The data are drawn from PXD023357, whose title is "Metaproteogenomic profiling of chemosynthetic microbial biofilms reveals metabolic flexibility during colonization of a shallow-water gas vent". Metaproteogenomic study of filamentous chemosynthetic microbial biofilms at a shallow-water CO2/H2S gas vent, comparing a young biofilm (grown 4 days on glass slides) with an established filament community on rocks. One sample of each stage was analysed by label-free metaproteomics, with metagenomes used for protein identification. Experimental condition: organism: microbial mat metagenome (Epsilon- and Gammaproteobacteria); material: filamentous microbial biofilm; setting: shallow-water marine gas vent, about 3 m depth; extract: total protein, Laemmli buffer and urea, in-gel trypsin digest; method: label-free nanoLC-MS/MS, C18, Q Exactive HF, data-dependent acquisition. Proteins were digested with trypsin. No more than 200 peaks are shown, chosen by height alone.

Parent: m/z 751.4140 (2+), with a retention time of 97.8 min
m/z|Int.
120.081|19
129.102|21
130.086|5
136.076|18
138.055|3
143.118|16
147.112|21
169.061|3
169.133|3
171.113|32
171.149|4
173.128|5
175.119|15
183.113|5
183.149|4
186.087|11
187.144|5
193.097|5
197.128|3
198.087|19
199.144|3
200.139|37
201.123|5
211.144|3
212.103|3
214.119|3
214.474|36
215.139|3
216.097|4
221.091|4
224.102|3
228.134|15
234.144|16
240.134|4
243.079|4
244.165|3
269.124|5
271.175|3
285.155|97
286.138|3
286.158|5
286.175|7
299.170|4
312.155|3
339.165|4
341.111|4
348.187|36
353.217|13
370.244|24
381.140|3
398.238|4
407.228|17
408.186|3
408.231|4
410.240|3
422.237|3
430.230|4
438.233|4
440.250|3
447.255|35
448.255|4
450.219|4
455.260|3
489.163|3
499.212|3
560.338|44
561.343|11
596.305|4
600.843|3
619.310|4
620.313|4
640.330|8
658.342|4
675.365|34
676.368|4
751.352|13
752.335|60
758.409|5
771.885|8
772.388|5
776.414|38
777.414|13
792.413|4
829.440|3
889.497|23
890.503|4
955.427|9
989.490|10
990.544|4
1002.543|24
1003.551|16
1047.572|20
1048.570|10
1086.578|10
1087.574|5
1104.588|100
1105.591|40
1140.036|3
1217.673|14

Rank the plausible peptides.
{"VANIGGTITN(+0.98)IVNSK": "99%"}

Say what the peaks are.
- y1, 147.112
- y2, 234.144
- y3, 348.187
- y4, 447.255
- y5, 560.338
- y6, 675.365
- y7, 776.414
- y8, 889.497
- y9, 990.544
- y10, 1047.572
- y11, 1104.588
- y12, 1217.673
- b2, 171.113
- b3, 285.155
- b4, 398.238
- b5, 455.260
- y1-H2O, 129.102
- y1-NH3, 130.086
- y4-NH3, 430.230
- y6-NH3, 658.342
- y7-H2O, 758.409
- y11-H2O, 1086.578
- b5-NH3, 438.233
- b7-NH3, 596.305
- a2, 143.118
- a4, 370.244
- internal AN, 186.087
- internal TI-CO, 187.144
- internal TI-H2O, 197.128
- internal GGT-H2O, 198.087
- internal NI-CO, 200.139
- internal VN, 214.119
- internal TI, 215.139
- internal GGT, 216.097
- internal NI, 228.134
- internal ANI, 299.170
- b3 M+1, 286.158
- y4 M+1, 448.255
- y5 M+1, 561.343
- y6 M+1, 676.368
- y7 M+1, 777.414
- y8 M+1, 890.503
- y10 M+1, 1048.570
- y11-H2O M+1, 1087.574
- y11 M+1, 1105.591

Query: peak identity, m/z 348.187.
At m/z 348.187 the ion is y3, which denotes the last 3 residues (NSK), charge 1+.

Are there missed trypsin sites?
No missed sites.

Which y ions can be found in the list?
y1, y2, y3, y4, y5, y6, y7, y8, y9, y10, y11 and y12.